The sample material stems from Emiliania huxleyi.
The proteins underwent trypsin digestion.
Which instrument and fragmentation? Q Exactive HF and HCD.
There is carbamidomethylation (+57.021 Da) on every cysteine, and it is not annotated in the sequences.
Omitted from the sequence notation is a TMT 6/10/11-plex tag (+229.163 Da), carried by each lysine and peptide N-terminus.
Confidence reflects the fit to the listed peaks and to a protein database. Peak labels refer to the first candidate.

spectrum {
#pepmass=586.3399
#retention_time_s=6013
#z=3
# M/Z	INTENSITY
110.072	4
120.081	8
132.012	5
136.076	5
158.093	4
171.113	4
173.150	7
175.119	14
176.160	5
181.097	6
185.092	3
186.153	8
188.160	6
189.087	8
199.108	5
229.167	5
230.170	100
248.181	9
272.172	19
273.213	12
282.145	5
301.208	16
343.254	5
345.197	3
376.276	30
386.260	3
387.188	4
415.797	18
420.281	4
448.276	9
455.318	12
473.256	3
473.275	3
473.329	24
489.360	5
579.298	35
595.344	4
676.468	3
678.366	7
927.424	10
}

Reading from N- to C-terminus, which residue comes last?
K (lysine).

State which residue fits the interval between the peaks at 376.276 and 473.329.
It works out to 97.053, which fits proline (P) (residue mass 97.053).

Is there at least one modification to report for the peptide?
No, there is none to report.

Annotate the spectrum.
{"230.170": "whole tag", "376.276": "y1", "473.329": "y2", "415.797": "y3^2+", "301.208": "b1", "455.318": "y2-18", "273.213": "a1", "927.424": "b6", "448.276": "b2", "120.081": "imm F", "420.281": "a2", "595.344": "b3"}

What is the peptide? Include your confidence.
AFFCGDKPK
Confidence: confident
Not ruled out: nothing close

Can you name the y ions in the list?
y1, y2 and y3.

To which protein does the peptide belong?
Mitochondrial carrier protein (EMIHUDRAFT_437063, R1BUP9), residues 106 to 114.

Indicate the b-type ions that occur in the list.
b1, b2, b3 and b6.